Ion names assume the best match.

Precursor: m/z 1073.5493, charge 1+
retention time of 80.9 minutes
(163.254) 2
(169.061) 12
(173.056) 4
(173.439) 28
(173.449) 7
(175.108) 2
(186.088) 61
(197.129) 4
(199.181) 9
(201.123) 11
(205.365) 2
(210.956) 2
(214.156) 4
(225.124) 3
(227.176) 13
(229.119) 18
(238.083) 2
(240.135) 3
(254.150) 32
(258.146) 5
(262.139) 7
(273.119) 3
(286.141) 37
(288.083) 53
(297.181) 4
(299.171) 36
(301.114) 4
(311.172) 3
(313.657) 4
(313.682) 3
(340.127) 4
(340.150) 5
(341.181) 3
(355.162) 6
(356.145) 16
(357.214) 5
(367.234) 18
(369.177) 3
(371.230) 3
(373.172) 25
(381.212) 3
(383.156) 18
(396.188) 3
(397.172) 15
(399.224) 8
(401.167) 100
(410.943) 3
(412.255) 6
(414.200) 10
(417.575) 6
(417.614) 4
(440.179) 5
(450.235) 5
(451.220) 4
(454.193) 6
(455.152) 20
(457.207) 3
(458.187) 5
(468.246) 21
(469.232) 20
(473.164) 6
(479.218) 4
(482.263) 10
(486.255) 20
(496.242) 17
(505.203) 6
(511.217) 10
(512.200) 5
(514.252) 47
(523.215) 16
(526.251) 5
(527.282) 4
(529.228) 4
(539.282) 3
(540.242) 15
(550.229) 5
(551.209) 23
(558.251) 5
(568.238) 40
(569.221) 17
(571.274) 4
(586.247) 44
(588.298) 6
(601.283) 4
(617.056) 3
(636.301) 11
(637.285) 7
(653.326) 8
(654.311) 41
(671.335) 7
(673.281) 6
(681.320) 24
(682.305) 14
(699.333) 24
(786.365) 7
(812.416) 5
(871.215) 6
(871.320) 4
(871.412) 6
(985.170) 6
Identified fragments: 175.11 is y2 +GV | 262.14 is y3 +S | 186.09 is b2 +GQ | 299.17 is b3 +I | 414.20 is b4 +D | 586.25 is b6 +GD | 699.33 is b7 +L | 812.42 is b8 +L | 357.21 is y4-18 | 454.19 is b5-17 | 568.24 is b6-18 | 569.22 is b6-17 | 681.32 is b7-18 | 682.31 is b7-17 | 558.25 is a6 | 671.34 is a7 | 240.14 is internal-LSG-18 | 258.15 is internal-LSG | 286.14 is internal-IDG | 288.08 is internal-DGD | 371.23 is internal-LLSG | 399.22 is internal-GDLL | 401.17 is internal-IDGD
Top hit: GQIDGDLLSGV
Posterior probability: 95%
Modified residues: none; Precursor mass error: +1.8 ppm; Share of listed intensity explained: 42%; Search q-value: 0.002; Protein: Frizzled-2 (FZD2, Q14332); Position in protein: 391-401; Organism: Homo sapiens

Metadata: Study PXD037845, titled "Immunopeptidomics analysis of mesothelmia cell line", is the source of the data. Organism: Homo sapiens. The workflow contained no protease digestion step. The mass spectrometer used for acquisition was Orbitrap Fusion.